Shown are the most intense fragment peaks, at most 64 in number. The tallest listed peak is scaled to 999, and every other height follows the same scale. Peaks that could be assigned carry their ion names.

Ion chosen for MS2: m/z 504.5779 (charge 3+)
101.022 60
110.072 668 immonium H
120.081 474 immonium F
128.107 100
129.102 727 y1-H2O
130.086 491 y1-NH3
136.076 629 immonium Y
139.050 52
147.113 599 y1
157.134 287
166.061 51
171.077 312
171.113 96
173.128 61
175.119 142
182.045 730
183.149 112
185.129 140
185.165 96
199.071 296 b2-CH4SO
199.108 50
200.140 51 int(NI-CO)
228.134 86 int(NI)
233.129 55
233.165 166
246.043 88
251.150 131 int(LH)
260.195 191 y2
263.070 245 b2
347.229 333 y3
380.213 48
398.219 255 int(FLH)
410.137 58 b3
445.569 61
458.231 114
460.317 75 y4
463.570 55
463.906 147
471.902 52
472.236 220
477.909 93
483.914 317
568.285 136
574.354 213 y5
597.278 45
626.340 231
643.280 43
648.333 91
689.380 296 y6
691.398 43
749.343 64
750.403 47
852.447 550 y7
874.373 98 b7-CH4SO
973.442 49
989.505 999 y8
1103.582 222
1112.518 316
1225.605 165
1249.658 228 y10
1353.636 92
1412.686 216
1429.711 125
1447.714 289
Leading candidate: DM[Oxidation]FLHYDNISLK
Match confidence: high
Runners-up: none close
Mods: oxidation on M2
Formula: C68H102N16O21S
Calculated mass: 1510.7126 Da
Precursor mass error: -0.5 ppm
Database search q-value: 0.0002
Protein's organism: Drosophila melanogaster
Precursor neutral mass: 1510.712 Da
Order not shown by the fragments: D1-M2

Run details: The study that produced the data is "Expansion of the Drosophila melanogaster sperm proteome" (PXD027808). The sample was obtained from Drosophila melanogaster. Conditions of this sample: strain: w1118; material: sperm from seminal vesicles; time: 7 days old; medium: cornmeal medium. The proteins were cleaved with trypsin. Instrument | Q Exactive.